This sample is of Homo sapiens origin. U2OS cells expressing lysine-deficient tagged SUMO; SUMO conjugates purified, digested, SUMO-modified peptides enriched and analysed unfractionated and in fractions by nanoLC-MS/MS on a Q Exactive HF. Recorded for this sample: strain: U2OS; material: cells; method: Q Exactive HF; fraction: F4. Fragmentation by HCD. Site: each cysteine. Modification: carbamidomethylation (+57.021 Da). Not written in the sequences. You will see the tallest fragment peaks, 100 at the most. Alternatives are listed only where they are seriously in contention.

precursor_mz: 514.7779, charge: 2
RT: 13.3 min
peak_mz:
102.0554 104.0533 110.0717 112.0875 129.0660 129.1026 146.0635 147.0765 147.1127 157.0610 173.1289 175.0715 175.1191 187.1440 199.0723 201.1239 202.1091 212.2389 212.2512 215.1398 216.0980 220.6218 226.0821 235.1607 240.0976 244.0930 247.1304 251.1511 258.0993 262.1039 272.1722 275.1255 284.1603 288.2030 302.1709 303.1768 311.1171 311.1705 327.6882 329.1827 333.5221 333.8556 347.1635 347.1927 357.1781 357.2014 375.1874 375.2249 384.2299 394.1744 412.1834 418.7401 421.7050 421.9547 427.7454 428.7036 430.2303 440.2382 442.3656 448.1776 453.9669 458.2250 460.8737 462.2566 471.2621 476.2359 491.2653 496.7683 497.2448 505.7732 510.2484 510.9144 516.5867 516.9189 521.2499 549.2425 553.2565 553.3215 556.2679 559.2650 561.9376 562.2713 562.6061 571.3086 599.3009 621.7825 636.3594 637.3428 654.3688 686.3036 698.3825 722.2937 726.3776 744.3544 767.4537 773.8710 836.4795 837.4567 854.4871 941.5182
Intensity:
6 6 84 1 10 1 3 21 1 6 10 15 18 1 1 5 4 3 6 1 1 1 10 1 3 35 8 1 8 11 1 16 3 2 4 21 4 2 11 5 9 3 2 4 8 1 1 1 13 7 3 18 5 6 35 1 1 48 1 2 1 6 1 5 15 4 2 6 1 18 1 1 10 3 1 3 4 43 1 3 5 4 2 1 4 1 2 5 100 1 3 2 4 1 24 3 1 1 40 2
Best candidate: SSSLTLHQR
Confidence: 99%
Calculated monoisotopic mass: 1027.5411 Da; Intensity explained: 76%; Bond coverage: 8 of 8
Fragment annotation:
  175.1191 y1 +R
  303.1768 y2 +Q
  440.2382 y3 +H
  553.3215 y4 +L
  654.3688 y5 +T
  327.6882 y5 2+
  767.4537 y6 +L
  384.2299 y6 2+
  854.4871 y7 +S
  427.7454 y7 2+
  941.5182 y8 +S
  471.2621 y8 2+
  175.0715 b2 +SS
  262.1039 b3 +S
  375.1874 b4 +L
  476.2359 b5 +T
  726.3776 b7 +LH
  636.3594 y5-H2O
  637.3428 y5-NH3
  375.2249 y6-H2O 2+
  836.4795 y7-H2O
  837.4567 y7-NH3
  418.7401 y7-H2O 2+
  462.2566 y8-H2O 2+
  157.0610 b2-H2O
  244.0930 b3-H2O
  357.1781 b4-H2O
  458.2250 b5-H2O
  571.3086 b6-H2O
  147.0765 a2
  347.1927 a4
  698.3825 a7
  505.7732 parent-H2O 2+
  173.1289 int. SL-CO
  187.1440 int. LT-CO
  201.1239 int. SL
  215.1398 int. LT
  251.1511 int. LH
  284.1603 int. SLT-H2O
  302.1709 int. SLT
  110.0717 immonium H
  112.0875 immonium R-NH3